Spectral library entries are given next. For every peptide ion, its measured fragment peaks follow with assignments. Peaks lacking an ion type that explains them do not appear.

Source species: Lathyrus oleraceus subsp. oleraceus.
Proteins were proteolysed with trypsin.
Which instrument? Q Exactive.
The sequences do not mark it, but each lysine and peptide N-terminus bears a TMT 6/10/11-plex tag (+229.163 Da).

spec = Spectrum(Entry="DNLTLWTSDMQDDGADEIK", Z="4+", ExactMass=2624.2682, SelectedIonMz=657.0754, productMz=[159.092, 217.082, 230.170, 244.093, 245.077, 286.103, 288.082, 304.114, 345.197, 376.276, 431.246, 459.240, 489.360, 544.329, 572.324, 600.391, 618.402, 645.376, 655.361, 673.372, 733.429, 758.461, 768.446, 786.456, 861.490, 944.535, 972.536, 1275.644], h=[47, 5, 17, 7, 8, 4, 4, 8, 10, 100, 6, 34, 47, 17, 31, 9, 17, 9, 38, 61, 18, 10, 16, 53, 8, 6, 11, 5], ann=["imm. W", "internal DE-CO", "cleaved tag", "internal QD", "internal DE", "internal TSD-H2O", "internal DDG", "internal TSD", "b1", "y1", "y6++", "b2", "y2", "a3", "b3", "y3-H2O", "y3", "a4", "b4-H2O", "b4", "y4", "a5", "b5-H2O", "b5", "y6", "a6", "b6", "b9"])
Confidence: 99%

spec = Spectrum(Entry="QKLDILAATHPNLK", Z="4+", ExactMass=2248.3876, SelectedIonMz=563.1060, productMz=[110.072, 212.103, 230.170, 330.233, 358.227, 376.275, 489.360, 586.378, 603.402, 683.426, 700.455, 715.485, 828.568, 943.598, 1056.680, 1141.771, 1169.767, 1212.810, 1240.798, 1311.838, 1394.876], h=[45, 9, 23, 1, 3, 25, 18, 11, 22, 5, 31, 3, 4, 100, 42, 10, 48, 5, 46, 16, 10], ann=["imm. H", "internal PN", "cleaved tag", "a1", "b1", "y1", "y2", "y3-NH3", "y3", "y4-NH3", "y4", "b2", "b3", "b4", "b5", "a6", "b6", "a7", "b7", "b8", "b9-H2O"])
Confidence: 99%

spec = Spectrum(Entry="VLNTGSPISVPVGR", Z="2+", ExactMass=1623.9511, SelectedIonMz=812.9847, productMz=[175.119, 230.170, 280.165, 298.176, 301.243, 329.238, 428.261, 442.322, 556.366, 657.411, 801.466, 824.503, 968.546, 1624.954], h=[36, 100, 9, 6, 48, 40, 17, 15, 13, 13, 33, 9, 9, 38], ann=["y1", "cleaved tag", "internal SPI-H2O", "internal SPI", "a1", "b1", "y4", "b2", "b3", "b4", "b6", "y8", "y10", "p"])
Confidence: 99%